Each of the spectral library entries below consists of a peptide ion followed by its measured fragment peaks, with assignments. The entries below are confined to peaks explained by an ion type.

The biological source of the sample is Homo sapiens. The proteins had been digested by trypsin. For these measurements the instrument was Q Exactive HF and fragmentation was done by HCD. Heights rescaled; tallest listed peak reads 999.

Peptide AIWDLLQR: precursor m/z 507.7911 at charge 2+
157.134 : 999 a2
159.092 : 544 immonium W
175.119 : 200 y1
185.128 : 168 b2
201.123 : 27 internal-DL-CO
229.118 : 23 internal-DL
286.151 : 71 y2-NH3
302.113 : 107 internal-WD
303.177 : 99 y2
399.234 : 39 y3-NH3
407.216 : 259 y6-NH3++
415.200 : 56 internal-IWD
416.261 : 191 y3
512.320 : 36 y4-NH3
529.346 : 524 y4
627.346 : 22 y5-NH3
644.372 : 619 y5
712.400 : 24 b6
813.423 : 37 y6-NH3
830.452 : 936 y6
Posterior probability: 0.99